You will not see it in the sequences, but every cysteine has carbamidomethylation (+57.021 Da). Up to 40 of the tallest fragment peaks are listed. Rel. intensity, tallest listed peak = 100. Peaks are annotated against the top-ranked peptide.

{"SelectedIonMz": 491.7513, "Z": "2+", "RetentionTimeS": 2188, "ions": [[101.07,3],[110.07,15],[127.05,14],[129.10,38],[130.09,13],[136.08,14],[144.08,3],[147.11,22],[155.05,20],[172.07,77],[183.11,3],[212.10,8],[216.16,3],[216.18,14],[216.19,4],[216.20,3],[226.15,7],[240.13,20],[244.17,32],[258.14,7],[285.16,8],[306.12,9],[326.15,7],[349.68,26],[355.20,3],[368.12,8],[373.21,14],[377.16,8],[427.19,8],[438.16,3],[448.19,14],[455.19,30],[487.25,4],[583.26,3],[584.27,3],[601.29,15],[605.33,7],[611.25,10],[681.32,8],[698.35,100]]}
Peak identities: y1-H2O (129.10); y1-NH3 (130.09); a2 (144.08); y1 (147.11); b2-NH3 (155.05); b2 (172.07); internal-PN (212.10); y2-H2O (226.15); y2 (244.17); b3 (285.16); internal-PNN (326.15); y6^2+ (349.68); y3-H2O (355.20); y3 (373.21); internal-PNNE (455.19); y4 (487.25); y5-NH3 (584.27); y5 (601.29); y6-NH3 (681.32); y6 (698.35)
Shortlist: {"GNLPNNEPK": 0.99}
Modifications: none | Monoisotopic mass: 981.4880 Da | Error: +0.1 ppm | Cleavages seen: 7 of 8 | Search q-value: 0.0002 | Precursor neutral mass: 981.488 Da | Order not shown by the fragments: G1-N2

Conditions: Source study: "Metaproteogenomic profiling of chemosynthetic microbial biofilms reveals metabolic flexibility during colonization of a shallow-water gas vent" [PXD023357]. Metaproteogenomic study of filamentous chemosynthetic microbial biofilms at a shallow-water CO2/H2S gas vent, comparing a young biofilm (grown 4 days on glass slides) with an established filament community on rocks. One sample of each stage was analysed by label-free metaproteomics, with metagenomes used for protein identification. Experimental condition: organism: microbial mat metagenome (Epsilon- and Gammaproteobacteria); material: filamentous microbial biofilm; setting: shallow-water marine gas vent, about 3 m depth; extract: total protein, Laemmli buffer and urea, in-gel trypsin digest; method: label-free nanoLC-MS/MS, C18, Q Exactive HF, data-dependent acquisition. Digestion of the proteins employed trypsin.